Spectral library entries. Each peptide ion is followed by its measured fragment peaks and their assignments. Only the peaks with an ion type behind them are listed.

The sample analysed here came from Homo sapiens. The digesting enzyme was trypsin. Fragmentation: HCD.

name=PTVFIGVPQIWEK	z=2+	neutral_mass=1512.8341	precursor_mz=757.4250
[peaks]
mz: 120.081 height: 4 label: F immonium
mz: 129.103 height: 4 label: y1-H2O
mz: 130.086 height: 2 label: y1-NH3
mz: 147.113 height: 5 label: y1
mz: 159.092 height: 3 label: W immonium
mz: 171.113 height: 16 label: a2
mz: 173.129 height: 3 label: TV-CO internal
mz: 181.097 height: 42 label: b2-H2O
mz: 199.108 height: 29 label: b2
mz: 201.124 height: 4 label: TV internal
mz: 219.149 height: 3 label: VF-CO internal
mz: 226.119 height: 11 label: PQ internal
mz: 233.165 height: 2 label: FI-CO internal
mz: 247.144 height: 7 label: VF internal
mz: 254.150 height: 2 label: GVP internal
mz: 258.145 height: 4 label: y2-H2O
mz: 261.159 height: 2 label: FI internal
mz: 270.180 height: 2 label: a3
mz: 276.156 height: 4 label: y2
mz: 280.166 height: 39 label: b3-H2O
mz: 298.176 height: 32 label: b3
mz: 318.181 height: 2 label: FIG internal
mz: 339.203 height: 11 label: PQI internal
mz: 348.192 height: 3 label: TVF internal
mz: 360.227 height: 2 label: VFI internal
mz: 417.250 height: 28 label: a4
mz: 427.234 height: 8 label: b4-H2O
mz: 445.245 height: 39 label: b4
mz: 462.235 height: 22 label: y3
mz: 525.281 height: 5 label: PQIW internal
mz: 530.336 height: 8 label: a5
mz: 540.321 height: 6 label: b5-H2O
mz: 558.330 height: 9 label: b5
mz: 575.320 height: 10 label: y4
mz: 587.357 height: 3 label: a6
mz: 597.341 height: 8 label: b6-H2O
mz: 615.350 height: 8 label: b6
mz: 654.324 height: 9 label: PQIWE internal
mz: 696.408 height: 3 label: b7-H2O
mz: 714.419 height: 7 label: b7
mz: 782.421 height: 4 label: y6-H2O
mz: 800.430 height: 100 label: y6
mz: 899.501 height: 12 label: y7
mz: 939.523 height: 2 label: b9
mz: 956.521 height: 73 label: y8
mz: 1052.607 height: 2 label: b10
mz: 1069.605 height: 33 label: y9
mz: 1216.673 height: 35 label: y10
mz: 1315.743 height: 14 label: y11
mz: 1416.796 height: 4 label: y12
END
Reliability: 99%

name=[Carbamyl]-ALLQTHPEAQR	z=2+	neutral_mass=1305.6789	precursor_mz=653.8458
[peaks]
mz: 101.071 height: 13 label: Q immonium
mz: 110.072 height: 46 label: H immonium
mz: 115.051 height: 6 label: b1
mz: 175.119 height: 31 label: y1
mz: 200.139 height: 9 label: a2
mz: 228.134 height: 100 label: b2
mz: 242.150 height: 12 label: LQ internal
mz: 341.218 height: 26 label: b3
mz: 367.171 height: 8 label: QTH internal
mz: 374.213 height: 26 label: y3
mz: 583.284 height: 9 label: y5-NH3
mz: 600.310 height: 96 label: y5
mz: 737.367 height: 31 label: y6
mz: 838.413 height: 27 label: y7
mz: 966.471 height: 26 label: y8
END
Reliability: 99%

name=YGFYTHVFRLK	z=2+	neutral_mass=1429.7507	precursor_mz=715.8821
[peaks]
mz: 101.107 height: 5 label: K immonium
mz: 110.070 height: 23 label: H immonium
mz: 120.080 height: 100 label: F immonium
mz: 129.102 height: 10 label: y1-H2O
mz: 130.085 height: 8 label: y1-NH3
mz: 136.075 height: 58 label: Y immonium
mz: 147.111 height: 22 label: y1
mz: 221.090 height: 25 label: b2
mz: 368.158 height: 25 label: b3
mz: 416.298 height: 13 label: y3
mz: 563.361 height: 36 label: y4
mz: 662.430 height: 39 label: y5
mz: 741.328 height: 6 label: a6
mz: 751.321 height: 10 label: b6-H2O
mz: 769.327 height: 13 label: b6
mz: 799.489 height: 63 label: y6
mz: 900.536 height: 57 label: y7
mz: 1063.591 height: 36 label: y8
mz: 1210.681 height: 14 label: y9
mz: 1267.703 height: 13 label: y10
END
Reliability: 99%

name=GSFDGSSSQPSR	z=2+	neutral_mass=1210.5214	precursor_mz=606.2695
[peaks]
mz: 112.087 height: 3 label: R-NH3 immonium
mz: 117.066 height: 4 label: a2
mz: 120.081 height: 100 label: F immonium
mz: 145.061 height: 9 label: b2
mz: 158.093 height: 4 label: y1-NH3
mz: 173.056 height: 3 label: DG internal
mz: 175.119 height: 20 label: y1
mz: 207.113 height: 10 label: SF-CO internal
mz: 217.098 height: 4 label: SF-H2O internal
mz: 235.109 height: 10 label: SF internal
mz: 242.077 height: 3 label: DGS-H2O internal
mz: 260.088 height: 3 label: DGS internal
mz: 262.151 height: 4 label: y2
mz: 263.103 height: 17 label: FD internal
mz: 274.119 height: 14 label: b3-H2O
mz: 320.125 height: 5 label: FDG internal
mz: 332.125 height: 3 label: SFD-H2O internal
mz: 341.195 height: 3 label: y3-H2O
mz: 342.178 height: 17 label: y3-NH3
mz: 350.136 height: 3 label: SFD internal
mz: 359.205 height: 49 label: y3
mz: 389.148 height: 5 label: b4-H2O
mz: 407.157 height: 4 label: b4
mz: 470.236 height: 3 label: y4-NH3
mz: 487.263 height: 11 label: y4
mz: 534.242 height: 3 label: y10++
mz: 574.296 height: 27 label: y5
mz: 661.328 height: 42 label: y6
mz: 730.355 height: 2 label: y7-H2O
mz: 748.360 height: 32 label: y7
mz: 787.372 height: 6 label: y8-H2O
mz: 805.381 height: 78 label: y8
mz: 902.399 height: 13 label: y9-H2O
mz: 903.387 height: 5 label: y9-NH3
mz: 920.409 height: 90 label: y9
mz: 1067.477 height: 7 label: y10
END
Reliability: 99%